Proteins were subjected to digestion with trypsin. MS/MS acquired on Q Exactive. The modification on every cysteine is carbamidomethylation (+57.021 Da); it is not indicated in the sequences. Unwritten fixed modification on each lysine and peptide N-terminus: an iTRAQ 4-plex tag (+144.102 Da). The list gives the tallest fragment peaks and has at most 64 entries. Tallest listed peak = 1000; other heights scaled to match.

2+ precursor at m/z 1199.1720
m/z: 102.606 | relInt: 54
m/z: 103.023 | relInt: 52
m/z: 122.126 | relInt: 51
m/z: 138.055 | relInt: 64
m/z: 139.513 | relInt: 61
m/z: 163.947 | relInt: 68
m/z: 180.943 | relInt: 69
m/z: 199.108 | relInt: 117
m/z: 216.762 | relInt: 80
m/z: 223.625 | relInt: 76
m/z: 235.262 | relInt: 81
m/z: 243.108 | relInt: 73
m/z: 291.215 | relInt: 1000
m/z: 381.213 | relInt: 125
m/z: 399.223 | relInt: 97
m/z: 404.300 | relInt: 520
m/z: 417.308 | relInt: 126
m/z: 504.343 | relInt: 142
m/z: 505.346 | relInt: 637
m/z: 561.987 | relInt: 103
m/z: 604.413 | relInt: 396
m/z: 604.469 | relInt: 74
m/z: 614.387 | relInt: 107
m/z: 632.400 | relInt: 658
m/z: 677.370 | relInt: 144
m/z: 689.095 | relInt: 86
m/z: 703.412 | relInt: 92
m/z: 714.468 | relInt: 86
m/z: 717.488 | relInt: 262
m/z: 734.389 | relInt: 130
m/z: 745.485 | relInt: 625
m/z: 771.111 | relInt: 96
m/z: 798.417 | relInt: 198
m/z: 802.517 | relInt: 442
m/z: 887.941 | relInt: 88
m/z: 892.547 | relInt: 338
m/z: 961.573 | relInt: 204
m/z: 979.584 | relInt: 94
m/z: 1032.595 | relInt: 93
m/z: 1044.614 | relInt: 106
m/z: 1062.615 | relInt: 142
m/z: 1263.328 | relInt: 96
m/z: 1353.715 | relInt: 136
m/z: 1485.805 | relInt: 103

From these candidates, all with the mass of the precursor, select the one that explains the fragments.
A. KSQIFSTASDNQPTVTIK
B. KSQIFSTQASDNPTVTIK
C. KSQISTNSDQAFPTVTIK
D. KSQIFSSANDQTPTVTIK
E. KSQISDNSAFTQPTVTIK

A, namely KSQIFSTASDNQPTVTIK.

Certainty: 0.99
Ion assignments: 199.108 (internal-PT), 243.108 (internal-NQ), 291.215 (y1), 399.223 (internal-PTVT), 404.300 (y2), 417.308 (b1), 504.343 (b2), 505.346 (y3), 604.413 (y4), 614.387 (b3-18), 632.400 (b3), 677.370 (b10(2+)), 717.488 (a4), 734.389 (b11(2+)), 745.485 (b4), 798.417 (b12(2+)), 802.517 (y6), 892.547 (b5), 961.573 (b6-18), 979.584 (b6), 1044.614 (y8), 1062.615 (b7-18), 1353.715 (b10)